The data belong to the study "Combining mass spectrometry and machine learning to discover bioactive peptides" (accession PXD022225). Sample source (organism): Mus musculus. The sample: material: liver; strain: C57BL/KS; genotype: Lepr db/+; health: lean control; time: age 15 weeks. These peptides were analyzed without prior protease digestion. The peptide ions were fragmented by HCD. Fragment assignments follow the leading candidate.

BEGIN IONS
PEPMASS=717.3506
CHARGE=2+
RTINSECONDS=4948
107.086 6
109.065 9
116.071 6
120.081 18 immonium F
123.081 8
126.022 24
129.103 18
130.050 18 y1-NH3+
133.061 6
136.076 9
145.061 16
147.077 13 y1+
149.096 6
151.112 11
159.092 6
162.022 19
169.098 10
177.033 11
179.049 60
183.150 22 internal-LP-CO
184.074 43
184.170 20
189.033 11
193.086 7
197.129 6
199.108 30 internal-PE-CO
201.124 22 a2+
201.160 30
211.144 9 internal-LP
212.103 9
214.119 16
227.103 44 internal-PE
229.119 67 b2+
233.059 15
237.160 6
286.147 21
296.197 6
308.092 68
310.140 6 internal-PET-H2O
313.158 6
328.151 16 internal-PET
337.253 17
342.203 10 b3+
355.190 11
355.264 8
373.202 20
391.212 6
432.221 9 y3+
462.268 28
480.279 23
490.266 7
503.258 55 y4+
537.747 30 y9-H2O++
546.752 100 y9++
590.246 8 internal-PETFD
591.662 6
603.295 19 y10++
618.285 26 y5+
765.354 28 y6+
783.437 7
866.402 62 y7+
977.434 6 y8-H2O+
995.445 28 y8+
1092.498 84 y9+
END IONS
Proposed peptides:
#1 IDLPETFDAREQ, probability 0.99
Formula: C62H96N16O23
Intensity explained: 54%
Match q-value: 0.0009
Source protein: Cathepsin B (Ctsb, P10605)
Organism: Mus musculus